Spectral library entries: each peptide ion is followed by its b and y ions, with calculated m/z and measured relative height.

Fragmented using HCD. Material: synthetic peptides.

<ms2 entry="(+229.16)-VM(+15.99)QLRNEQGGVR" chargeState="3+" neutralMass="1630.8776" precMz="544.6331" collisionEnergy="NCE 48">
<ms2>
<Peak mz="175.119" intensity="100" annotation="y1"/>
<Peak mz="274.187" intensity="6" annotation="y2"/>
<Peak mz="329.239" intensity="42" annotation="b1"/>
<Peak mz="331.209" intensity="8" annotation="y3"/>
<Peak mz="388.230" intensity="33" annotation="y4"/>
<Peak mz="437.263" intensity="1" annotation="b5 2+"/>
<Peak mz="458.241" intensity="3" annotation="y8 2+"/>
<Peak mz="476.274" intensity="12" annotation="b2"/>
<Peak mz="494.284" intensity="1" annotation="b6 2+"/>
<Peak mz="514.783" intensity="6" annotation="y9 2+"/>
<Peak mz="516.289" intensity="32" annotation="y5"/>
<Peak mz="558.805" intensity="2" annotation="b7 2+"/>
<Peak mz="578.813" intensity="7" annotation="y10 2+"/>
<Peak mz="604.333" intensity="5" annotation="b3"/>
<Peak mz="645.331" intensity="12" annotation="y6"/>
<Peak mz="759.374" intensity="27" annotation="y7"/>
</ms2>
</ms2>

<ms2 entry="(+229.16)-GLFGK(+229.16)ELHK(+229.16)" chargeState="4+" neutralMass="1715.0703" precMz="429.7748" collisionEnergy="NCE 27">
<ms2>
<Peak mz="257.171" intensity="45" annotation="y2 2+"/>
<Peak mz="313.713" intensity="28" annotation="y3 2+"/>
<Peak mz="376.276" intensity="41" annotation="y1"/>
<Peak mz="378.234" intensity="2" annotation="y4 2+"/>
<Peak mz="390.585" intensity="1" annotation="y6 3+"/>
<Peak mz="400.276" intensity="10" annotation="b2"/>
<Peak mz="439.608" intensity="1" annotation="y7 3+"/>
<Peak mz="447.608" intensity="10" annotation="b8 3+"/>
<Peak mz="481.315" intensity="29" annotation="b5 2+"/>
<Peak mz="513.335" intensity="34" annotation="y2"/>
<Peak mz="545.837" intensity="100" annotation="b6 2+"/>
<Peak mz="547.344" intensity="4" annotation="b3"/>
<Peak mz="585.374" intensity="2" annotation="y6 2+"/>
<Peak mz="602.379" intensity="51" annotation="b7 2+"/>
<Peak mz="626.419" intensity="3" annotation="y3"/>
</ms2>
</ms2>

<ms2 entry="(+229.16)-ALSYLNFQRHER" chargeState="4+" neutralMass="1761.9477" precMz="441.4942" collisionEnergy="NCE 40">
<ms2>
<Peak mz="175.119" intensity="52" annotation="y1"/>
<Peak mz="221.114" intensity="1" annotation="y3 2+"/>
<Peak mz="299.164" intensity="2" annotation="y4 2+"/>
<Peak mz="301.207" intensity="85" annotation="b1"/>
<Peak mz="304.162" intensity="11" annotation="y2"/>
<Peak mz="363.194" intensity="5" annotation="y5 2+"/>
<Peak mz="414.291" intensity="73" annotation="b2"/>
<Peak mz="436.728" intensity="14" annotation="y6 2+"/>
<Peak mz="441.220" intensity="23" annotation="y3"/>
<Peak mz="493.749" intensity="37" annotation="y7 2+"/>
<Peak mz="501.323" intensity="100" annotation="b3"/>
<Peak mz="550.291" intensity="25" annotation="y8 2+"/>
<Peak mz="597.322" intensity="2" annotation="y4"/>
<Peak mz="631.823" intensity="5" annotation="y9 2+"/>
<Peak mz="664.387" intensity="18" annotation="b4"/>
<Peak mz="675.339" intensity="2" annotation="y10 2+"/>
<Peak mz="777.471" intensity="1" annotation="b5"/>
</ms2>
</ms2>

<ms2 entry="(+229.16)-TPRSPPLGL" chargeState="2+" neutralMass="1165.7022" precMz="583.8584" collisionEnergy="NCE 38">
<ms2>
<Peak mz="132.102" intensity="1" annotation="y1"/>
<Peak mz="189.123" intensity="3" annotation="y2"/>
<Peak mz="331.218" intensity="9" annotation="b1"/>
<Peak mz="336.206" intensity="2" annotation="b4 2+"/>
<Peak mz="384.732" intensity="1" annotation="b5 2+"/>
<Peak mz="399.260" intensity="3" annotation="y4"/>
<Peak mz="433.258" intensity="5" annotation="b6 2+"/>
<Peak mz="489.800" intensity="4" annotation="b7 2+"/>
<Peak mz="496.313" intensity="13" annotation="y5"/>
<Peak mz="518.311" intensity="4" annotation="b8 2+"/>
<Peak mz="583.345" intensity="1" annotation="y6"/>
<Peak mz="584.372" intensity="100" annotation="b3"/>
<Peak mz="671.404" intensity="2" annotation="b4"/>
<Peak mz="836.499" intensity="7" annotation="y8"/>
</ms2>
</ms2>

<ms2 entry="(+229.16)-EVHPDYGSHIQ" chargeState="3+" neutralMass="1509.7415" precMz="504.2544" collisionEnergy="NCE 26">
<ms2>
<Peak mz="147.076" intensity="38" annotation="y1"/>
<Peak mz="260.160" intensity="18" annotation="y2"/>
<Peak mz="298.174" intensity="16" annotation="b3 2+"/>
<Peak mz="359.213" intensity="9" annotation="b1"/>
<Peak mz="397.219" intensity="3" annotation="y3"/>
<Peak mz="404.214" intensity="20" annotation="b5 2+"/>
<Peak mz="458.281" intensity="32" annotation="b2"/>
<Peak mz="458.712" intensity="77" annotation="y8 2+"/>
<Peak mz="485.745" intensity="6" annotation="b6 2+"/>
<Peak mz="514.256" intensity="6" annotation="b7 2+"/>
<Peak mz="541.273" intensity="8" annotation="y5"/>
<Peak mz="557.772" intensity="27" annotation="b8 2+"/>
<Peak mz="595.340" intensity="91" annotation="b3"/>
<Peak mz="626.301" intensity="100" annotation="b9 2+"/>
<Peak mz="682.843" intensity="16" annotation="b10 2+"/>
<Peak mz="704.336" intensity="22" annotation="y6"/>
<Peak mz="807.420" intensity="4" annotation="b5"/>
<Peak mz="819.363" intensity="21" annotation="y7"/>
<Peak mz="916.416" intensity="24" annotation="y8"/>
<Peak mz="1027.505" intensity="2" annotation="b7"/>
<Peak mz="1114.537" intensity="12" annotation="b8"/>
</ms2>
</ms2>

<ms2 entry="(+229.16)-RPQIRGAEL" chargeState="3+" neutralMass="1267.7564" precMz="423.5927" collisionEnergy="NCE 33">
<ms2>
<Peak mz="132.102" intensity="100" annotation="y1"/>
<Peak mz="193.639" intensity="38" annotation="b1 2+"/>
<Peak mz="261.145" intensity="3" annotation="y2"/>
<Peak mz="306.195" intensity="5" annotation="b3 2+"/>
<Peak mz="362.737" intensity="3" annotation="b4 2+"/>
<Peak mz="440.788" intensity="5" annotation="b5 2+"/>
<Peak mz="442.253" intensity="12" annotation="y8 2+"/>
<Peak mz="469.298" intensity="5" annotation="b6 2+"/>
<Peak mz="483.324" intensity="20" annotation="b2"/>
<Peak mz="504.817" intensity="8" annotation="b7 2+"/>
<Peak mz="545.304" intensity="10" annotation="y5"/>
<Peak mz="569.338" intensity="10" annotation="b8 2+"/>
<Peak mz="658.388" intensity="8" annotation="y6"/>
<Peak mz="883.500" intensity="12" annotation="y8"/>
</ms2>
</ms2>

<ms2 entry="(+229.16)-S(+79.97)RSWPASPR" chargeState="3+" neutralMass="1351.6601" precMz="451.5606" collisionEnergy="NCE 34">
<ms2>
<Peak mz="175.119" intensity="19" annotation="y1"/>
<Peak mz="264.150" intensity="38" annotation="y5 2+"/>
<Peak mz="272.172" intensity="12" annotation="y2"/>
<Peak mz="277.138" intensity="6" annotation="b2 2+"/>
<Peak mz="320.654" intensity="4" annotation="b3 2+"/>
<Peak mz="359.204" intensity="12" annotation="y3"/>
<Peak mz="397.169" intensity="1" annotation="b1"/>
<Peak mz="413.694" intensity="5" annotation="b4 2+"/>
<Peak mz="430.241" intensity="28" annotation="y4"/>
<Peak mz="478.757" intensity="8" annotation="y8 2+"/>
<Peak mz="497.739" intensity="3" annotation="b6 2+"/>
<Peak mz="527.294" intensity="100" annotation="y5"/>
<Peak mz="713.373" intensity="12" annotation="y6"/>
<Peak mz="800.405" intensity="9" annotation="y7"/>
</ms2>
</ms2>

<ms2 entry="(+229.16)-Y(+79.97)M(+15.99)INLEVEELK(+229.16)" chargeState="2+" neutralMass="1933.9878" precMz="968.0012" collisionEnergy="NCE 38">
<ms2>
<Peak mz="376.276" intensity="100" annotation="y1"/>
<Peak mz="473.200" intensity="62" annotation="b1"/>
<Peak mz="489.360" intensity="63" annotation="y2"/>
<Peak mz="618.402" intensity="48" annotation="y3"/>
<Peak mz="620.235" intensity="19" annotation="b2"/>
<Peak mz="733.319" intensity="7" annotation="b3"/>
<Peak mz="747.445" intensity="45" annotation="y4"/>
<Peak mz="846.513" intensity="45" annotation="y5"/>
<Peak mz="847.362" intensity="12" annotation="b4"/>
<Peak mz="975.556" intensity="29" annotation="y6"/>
<Peak mz="1088.640" intensity="18" annotation="y7"/>
<Peak mz="1089.489" intensity="11" annotation="b6"/>
<Peak mz="1202.683" intensity="27" annotation="y8"/>
<Peak mz="1315.767" intensity="9" annotation="y9"/>
<Peak mz="1317.600" intensity="3" annotation="b8"/>
<Peak mz="1446.642" intensity="3" annotation="b9"/>
</ms2>
</ms2>